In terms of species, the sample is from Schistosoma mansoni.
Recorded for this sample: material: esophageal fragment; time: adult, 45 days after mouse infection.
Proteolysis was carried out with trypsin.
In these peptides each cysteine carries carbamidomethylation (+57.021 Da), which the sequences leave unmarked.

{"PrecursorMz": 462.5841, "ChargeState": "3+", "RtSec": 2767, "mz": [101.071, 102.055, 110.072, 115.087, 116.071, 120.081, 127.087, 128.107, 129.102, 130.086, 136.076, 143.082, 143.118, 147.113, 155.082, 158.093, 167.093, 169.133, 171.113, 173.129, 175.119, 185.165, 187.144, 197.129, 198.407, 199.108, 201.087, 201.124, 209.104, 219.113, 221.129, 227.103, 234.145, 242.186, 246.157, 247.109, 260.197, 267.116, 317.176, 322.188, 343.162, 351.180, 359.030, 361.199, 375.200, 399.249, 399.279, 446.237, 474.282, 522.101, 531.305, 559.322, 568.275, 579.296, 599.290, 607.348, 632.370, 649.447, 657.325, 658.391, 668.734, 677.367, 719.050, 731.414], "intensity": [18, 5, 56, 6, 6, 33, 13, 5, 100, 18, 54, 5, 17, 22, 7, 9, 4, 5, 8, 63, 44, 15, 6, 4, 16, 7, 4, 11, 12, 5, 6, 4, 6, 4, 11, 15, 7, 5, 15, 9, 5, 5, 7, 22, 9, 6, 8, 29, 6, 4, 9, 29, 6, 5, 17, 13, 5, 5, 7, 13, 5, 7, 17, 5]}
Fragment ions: 102.06 [immonium E], 115.09 [a2+], 143.08 [b2+], 158.09 [y1-NH3+], 175.12 [y1+], 343.16 [b4+], 375.20 [y3+], 446.24 [y4+], 559.32 [y5+], 568.28 [b7-H2O+], 657.33 [b8+], 658.39 [y6+]
Proposed sequence: AAAEAATAAVLAAER
Reliability: 99%
Also possible: -
Mods: none | Elemental formula: C58H100N18O21 | Error: -0.4 ppm | Share of listed intensity explained: 18% | Cleavages seen: 8 of 14 | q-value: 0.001 | Protein match: Putative polyglutamine binding protein (A0A3Q0KIW0)